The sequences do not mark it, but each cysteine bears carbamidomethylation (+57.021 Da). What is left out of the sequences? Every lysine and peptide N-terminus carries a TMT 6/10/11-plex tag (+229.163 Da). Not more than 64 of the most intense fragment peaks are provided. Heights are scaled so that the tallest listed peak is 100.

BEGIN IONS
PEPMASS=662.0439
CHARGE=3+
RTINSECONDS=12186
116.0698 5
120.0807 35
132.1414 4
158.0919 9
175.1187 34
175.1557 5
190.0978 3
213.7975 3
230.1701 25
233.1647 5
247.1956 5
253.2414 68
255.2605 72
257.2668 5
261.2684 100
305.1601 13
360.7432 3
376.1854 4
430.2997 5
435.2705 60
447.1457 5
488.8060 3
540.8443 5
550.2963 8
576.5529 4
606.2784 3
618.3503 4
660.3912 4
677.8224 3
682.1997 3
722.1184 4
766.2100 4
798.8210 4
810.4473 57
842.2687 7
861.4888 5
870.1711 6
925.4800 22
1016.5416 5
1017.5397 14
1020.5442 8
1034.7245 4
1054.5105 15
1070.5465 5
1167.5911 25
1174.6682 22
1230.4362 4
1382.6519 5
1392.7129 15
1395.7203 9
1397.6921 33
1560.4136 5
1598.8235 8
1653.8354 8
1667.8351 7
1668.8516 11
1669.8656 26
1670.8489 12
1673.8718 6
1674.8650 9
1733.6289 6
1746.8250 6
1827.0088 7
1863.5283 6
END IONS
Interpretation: KTELEDFIDLFR - 99%
Elemental formula: C86[13C]8H148N18[15N]2O26; Error: +0.8 ppm; Backbone bonds with an ion: 8 of 11; Order not shown by the fragments: T2-E3, F7-I8, L10-F11
Annotated peaks: 120.0807 [imm F], 158.0919 [y1-NH3], 175.1187 [y1], 230.1701 [cleaved tag], 305.1601 [y2-NH3], 376.1854 [DFI internal], 435.2705 [y3], 550.2963 [y4], 810.4473 [y6], 925.4800 [y7], 1054.5105 [y8], 1167.5911 [y9], 1174.6682 [b6], 1397.6921 [y11]

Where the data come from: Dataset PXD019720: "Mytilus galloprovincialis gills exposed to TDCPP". Biological source: Mytilus galloprovincialis. The sample: run type: fraction series; material: gills; mixed conditions: control, solvent control (acetone) and TDCPP 10 µg/L at 7 and 28 days; extract: high pH reversed-phase peptide fraction; fraction: fraction 6. Cleaved with trypsin. Instrument = LTQ Orbitrap Elite.